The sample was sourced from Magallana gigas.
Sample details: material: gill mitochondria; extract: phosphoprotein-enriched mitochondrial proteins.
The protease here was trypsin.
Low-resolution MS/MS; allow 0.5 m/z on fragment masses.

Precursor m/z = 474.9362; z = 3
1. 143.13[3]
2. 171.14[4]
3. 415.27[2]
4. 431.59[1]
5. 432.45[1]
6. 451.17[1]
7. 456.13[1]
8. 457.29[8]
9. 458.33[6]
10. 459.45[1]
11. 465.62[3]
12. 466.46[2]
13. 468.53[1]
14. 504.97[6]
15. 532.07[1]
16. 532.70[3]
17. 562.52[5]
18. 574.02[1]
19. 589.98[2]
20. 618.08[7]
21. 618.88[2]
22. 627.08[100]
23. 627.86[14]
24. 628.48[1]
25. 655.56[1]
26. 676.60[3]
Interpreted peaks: y_9^2 (504.97), y_10^2 +D (562.52), y_11^2 +E (627.08), y_12^2 +V (676.60), b_2 +AV (171.14), y_4-H2O (457.29), y_11-H2O^2 (618.08), a_2 (143.13)
Leading candidate: AVEDIHGLIQLSK, strong
Calculated mass: 1421.7878 Da
Precursor mass error: -0.7 ppm
Matched intensity: 75%
Bond coverage: 4 of 12
Observed mass: 1421.787 Da
Order taken from the database: I5-K13